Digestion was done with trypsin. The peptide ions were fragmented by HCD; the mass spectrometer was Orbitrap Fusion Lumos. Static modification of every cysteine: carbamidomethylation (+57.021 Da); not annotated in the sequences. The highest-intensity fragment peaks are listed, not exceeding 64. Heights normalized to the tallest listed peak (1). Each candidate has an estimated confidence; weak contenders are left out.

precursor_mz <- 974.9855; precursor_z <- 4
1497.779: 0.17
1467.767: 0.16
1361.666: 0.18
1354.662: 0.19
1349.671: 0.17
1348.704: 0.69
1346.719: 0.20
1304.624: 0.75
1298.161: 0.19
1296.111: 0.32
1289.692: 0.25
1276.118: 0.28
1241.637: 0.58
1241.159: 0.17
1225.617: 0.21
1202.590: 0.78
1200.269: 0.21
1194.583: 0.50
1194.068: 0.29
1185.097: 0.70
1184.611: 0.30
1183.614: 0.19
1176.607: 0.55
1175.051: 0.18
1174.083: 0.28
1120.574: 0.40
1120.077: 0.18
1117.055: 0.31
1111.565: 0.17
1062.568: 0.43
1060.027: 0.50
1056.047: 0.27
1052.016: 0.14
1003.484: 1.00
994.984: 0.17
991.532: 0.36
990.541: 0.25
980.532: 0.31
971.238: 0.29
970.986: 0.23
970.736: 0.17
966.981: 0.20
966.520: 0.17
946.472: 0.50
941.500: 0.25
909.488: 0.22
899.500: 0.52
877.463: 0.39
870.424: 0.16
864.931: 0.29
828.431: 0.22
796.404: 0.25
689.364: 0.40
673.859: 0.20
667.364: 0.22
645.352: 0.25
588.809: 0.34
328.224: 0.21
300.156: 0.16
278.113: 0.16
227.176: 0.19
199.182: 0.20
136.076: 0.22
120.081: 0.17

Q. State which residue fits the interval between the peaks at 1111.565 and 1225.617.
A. For a gap of 114.052, the match is asparagine (N), with residue mass 114.043.

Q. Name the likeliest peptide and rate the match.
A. N[+0.9840]AIGGKFPLYNLGFGNNLNYNFLENMALENHGLAR, 0.95

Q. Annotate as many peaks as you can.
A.
  120.081 F immonium
  136.076 Y immonium
  278.113 int(YN)
  300.156 b3
  588.809 b11++
  645.352 b12++
  667.364 y6
  673.859 b13++
  689.364 b7
  796.404 y7
  864.931 y15++
  899.500 b9
  909.488 y8
  970.736 parent-NH3++++
  970.986 parent-NH3++++ isotope
  971.238 parent-NH3++++ 2nd isotope
  980.532 y9
  1003.484 y17++
  1060.027 y18++
  1062.568 b10
  1111.565 y10
  1117.055 y19++
  1174.083 y20++
  1176.607 b11
  1194.068 y21-NH3++
  1202.590 y21++
  1225.617 y11
  1276.118 y22++
  1289.692 b12
  1296.111 y23-NH3++
  1304.624 y23++
  1346.719 b13
  1354.662 y12